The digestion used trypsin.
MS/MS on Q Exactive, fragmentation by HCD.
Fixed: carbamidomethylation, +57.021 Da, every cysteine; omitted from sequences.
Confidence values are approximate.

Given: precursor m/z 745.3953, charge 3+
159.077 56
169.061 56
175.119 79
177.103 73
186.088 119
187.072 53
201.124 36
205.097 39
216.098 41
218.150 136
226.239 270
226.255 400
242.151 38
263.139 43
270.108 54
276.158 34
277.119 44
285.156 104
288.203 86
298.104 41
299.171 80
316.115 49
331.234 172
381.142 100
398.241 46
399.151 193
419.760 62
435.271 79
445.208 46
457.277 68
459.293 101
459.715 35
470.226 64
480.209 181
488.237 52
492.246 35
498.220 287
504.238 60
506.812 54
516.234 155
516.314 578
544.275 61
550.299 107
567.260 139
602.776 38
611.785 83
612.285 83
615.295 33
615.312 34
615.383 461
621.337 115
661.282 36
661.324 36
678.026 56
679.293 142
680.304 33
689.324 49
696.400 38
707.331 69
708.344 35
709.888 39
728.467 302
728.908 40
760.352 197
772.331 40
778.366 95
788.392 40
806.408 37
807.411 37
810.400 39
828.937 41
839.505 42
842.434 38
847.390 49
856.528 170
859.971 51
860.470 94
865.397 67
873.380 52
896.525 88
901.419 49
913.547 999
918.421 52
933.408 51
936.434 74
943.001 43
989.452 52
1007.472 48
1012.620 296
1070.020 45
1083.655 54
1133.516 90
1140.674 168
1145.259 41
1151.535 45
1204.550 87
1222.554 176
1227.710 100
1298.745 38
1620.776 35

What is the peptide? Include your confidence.
EGETVYVSAASGAVGQLVGQLAK 0.99

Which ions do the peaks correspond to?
{"218.150": "y2", "331.234": "y3", "459.293": "y4", "516.314": "y5", "615.383": "y6", "728.467": "y7", "856.528": "y8", "913.547": "y9", "457.277": "y9²⁺", "1012.620": "y10", "506.812": "y10²⁺", "1083.655": "y11", "1140.674": "y12", "1227.710": "y13", "1298.745": "y14", "728.908": "y16²⁺", "859.971": "y18²⁺", "187.072": "b2", "316.115": "b3", "516.234": "b5", "679.293": "b6", "778.366": "b7", "865.397": "b8", "936.434": "b9", "1007.472": "b10", "1151.535": "b12", "1222.554": "b13", "201.124": "y2-NH3", "839.505": "y8-NH3", "896.525": "y9-NH3", "169.061": "b2-H2O", "298.104": "b3-H2O", "399.151": "b4-H2O", "498.220": "b5-H2O", "661.282": "b6-H2O", "760.352": "b7-H2O", "847.390": "b8-H2O", "918.421": "b9-H2O", "989.452": "b10-H2O", "1133.516": "b12-H2O", "1204.550": "b13-H2O", "159.077": "a2", "488.237": "a5", "186.088": "internal GQ", "216.098": "internal ASG", "242.151": "internal QL", "263.139": "internal VY", "285.156": "internal VGQ", "299.171": "internal GQL", "398.241": "internal VGQL", "860.470": "y18²⁺ isotope"}

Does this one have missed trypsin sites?
No, none.